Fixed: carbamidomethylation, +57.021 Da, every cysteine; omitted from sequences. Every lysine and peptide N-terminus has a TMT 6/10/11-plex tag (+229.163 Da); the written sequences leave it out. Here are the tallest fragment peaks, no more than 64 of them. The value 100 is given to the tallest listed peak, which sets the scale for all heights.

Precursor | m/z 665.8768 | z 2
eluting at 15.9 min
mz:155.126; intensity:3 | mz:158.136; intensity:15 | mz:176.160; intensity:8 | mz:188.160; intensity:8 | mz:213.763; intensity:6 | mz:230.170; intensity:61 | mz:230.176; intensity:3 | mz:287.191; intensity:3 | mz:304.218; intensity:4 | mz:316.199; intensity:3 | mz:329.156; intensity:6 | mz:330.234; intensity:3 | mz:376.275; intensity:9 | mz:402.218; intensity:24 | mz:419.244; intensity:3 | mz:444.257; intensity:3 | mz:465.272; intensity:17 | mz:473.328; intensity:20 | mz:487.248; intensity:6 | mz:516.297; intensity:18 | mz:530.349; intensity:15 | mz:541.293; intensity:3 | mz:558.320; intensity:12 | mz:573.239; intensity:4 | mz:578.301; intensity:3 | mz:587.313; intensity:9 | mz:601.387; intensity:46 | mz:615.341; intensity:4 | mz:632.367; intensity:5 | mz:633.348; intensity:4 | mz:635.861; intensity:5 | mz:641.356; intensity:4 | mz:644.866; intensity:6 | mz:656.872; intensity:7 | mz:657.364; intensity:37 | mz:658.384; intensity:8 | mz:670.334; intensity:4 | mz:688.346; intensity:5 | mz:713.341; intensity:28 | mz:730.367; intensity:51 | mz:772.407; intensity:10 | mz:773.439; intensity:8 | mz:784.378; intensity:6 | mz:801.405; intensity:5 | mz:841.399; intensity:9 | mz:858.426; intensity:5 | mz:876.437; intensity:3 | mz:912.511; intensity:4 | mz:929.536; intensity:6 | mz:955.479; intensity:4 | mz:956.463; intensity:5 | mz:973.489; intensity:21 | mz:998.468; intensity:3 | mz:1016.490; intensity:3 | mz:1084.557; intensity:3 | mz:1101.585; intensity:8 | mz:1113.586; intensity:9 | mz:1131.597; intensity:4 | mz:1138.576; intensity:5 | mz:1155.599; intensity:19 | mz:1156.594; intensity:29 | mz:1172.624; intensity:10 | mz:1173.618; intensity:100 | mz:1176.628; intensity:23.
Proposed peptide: GDRGDAGPK - 0.99
Formula: C50[13C]8H97N15[15N]2O18 | Monoisotopic mass: 1329.7407 Da | Mass error: -1.2 ppm | Matched intensity: 50% | Bond coverage: 8 of 8 | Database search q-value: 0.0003 | Taxon: Mus musculus | Neutral mass: 1329.739 Da
Matched peaks: 230.17 whole tag | 287.19 b1 | 329.16 internal-DRG | 376.28 y1 | 402.22 b2 | 465.27 y7^2 | 473.33 y2 | 530.35 y3 | 541.29 b3-NH3 | 558.32 b3 | 601.39 y4 | 615.34 b4 | 656.87 precursor-H2O^2 | 657.36 precursor-NH3^2 | 713.34 b5-NH3 | 730.37 b5 | 773.44 y6 | 784.38 b6-NH3 | 801.41 b6 | 841.40 b7-NH3 | 858.43 b7 | 912.51 y7-NH3 | 929.54 y7 | 955.48 b8

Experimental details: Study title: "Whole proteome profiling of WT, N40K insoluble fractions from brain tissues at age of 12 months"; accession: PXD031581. Sampled organism(s): Mus musculus. Sample conditions: run type: fraction series; material: hippocampus; time: 12 months of age; extract: RIPA-insoluble fraction (8 M urea, 2% SDS); tmt mix: wild type and N40K transgenic; fraction: 29. Proteolysis: trypsin. Spectra were recorded on Q Exactive HF using HCD fragmentation.